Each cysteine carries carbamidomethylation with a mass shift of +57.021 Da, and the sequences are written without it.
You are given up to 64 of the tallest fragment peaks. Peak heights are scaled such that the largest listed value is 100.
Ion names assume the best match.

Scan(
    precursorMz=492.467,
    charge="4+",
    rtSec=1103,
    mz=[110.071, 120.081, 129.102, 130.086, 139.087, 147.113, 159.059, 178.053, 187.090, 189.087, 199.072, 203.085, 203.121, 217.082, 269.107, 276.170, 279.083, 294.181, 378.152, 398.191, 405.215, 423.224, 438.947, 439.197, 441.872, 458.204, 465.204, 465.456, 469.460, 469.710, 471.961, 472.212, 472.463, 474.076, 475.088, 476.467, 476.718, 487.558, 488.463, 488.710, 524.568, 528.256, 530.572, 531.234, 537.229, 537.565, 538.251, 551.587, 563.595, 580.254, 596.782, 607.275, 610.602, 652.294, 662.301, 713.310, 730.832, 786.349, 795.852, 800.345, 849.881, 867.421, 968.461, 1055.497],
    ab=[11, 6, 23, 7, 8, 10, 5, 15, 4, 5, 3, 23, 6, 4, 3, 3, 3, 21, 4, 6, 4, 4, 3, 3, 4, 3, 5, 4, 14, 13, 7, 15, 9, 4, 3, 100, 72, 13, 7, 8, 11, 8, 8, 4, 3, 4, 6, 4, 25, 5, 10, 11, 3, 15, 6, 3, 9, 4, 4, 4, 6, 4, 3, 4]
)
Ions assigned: y_1 +K 147.11, y_2 +F 294.18, y_3 +E 423.22, y_4 +D 538.25, y_5 +N 652.29, y_7 +SK 867.42, y_8 +T 968.46, y_9 +S 1055.50, y_9²⁺ 528.26, y_10²⁺ +H 596.78, y_10³⁺ 398.19, y_11²⁺ +M 662.30, y_11³⁺ 441.87, y_12²⁺ +H 730.83, y_12³⁺ 487.56, y_13³⁺ +E 530.57, y_14³⁺ +V 563.60, y_15³⁺ +M 607.28, b_2 +M(+15.99)M 279.08, b_3 +V 378.15, y_1-H2O 129.10, y_1-NH3 130.09, y_2-H2O 276.17, y_3-H2O 405.22, y_13-H2O²⁺ 786.35, b_5-CH4SO 580.25, precursor-CH4SO⁴⁺ 476.47, immonium H 110.07, immonium F 120.08, precursor-CH4SO⁴⁺ M+1 476.72
What it could be:
#1 M(+15.99)MVEHMHSTSKNDEFK (confidence 60%)
#2 MM(+15.99)VEHMHSTSKNDEFK (confidence 35%)
The doubt is over which residue is modified.
Protein's organism: Caenorhabditis elegans
Neutral mass: 1965.839 Da

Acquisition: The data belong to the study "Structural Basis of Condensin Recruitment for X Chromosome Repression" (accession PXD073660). The sample was obtained from Caenorhabditis elegans. The study asks how the C. elegans dosage compensation condensin IDC is recruited to the X chromosomes and identifies SDC-3 as an adaptor binding the DPY-27 elbow. Purified recombinant condensin IDC subcomplexes and SDC-3 fragments were cross-linked with BS3 and analysed by cross-linking mass spectrometry to support cryo-EM structural modelling. The sample: treatment: BS3 cross-linking; dose: 0.5 mM BS3; extract: in-gel trypsin digest of cross-linked bands. Proteins were subjected to digestion with trypsin. Spectra were acquired on Orbitrap Ascend.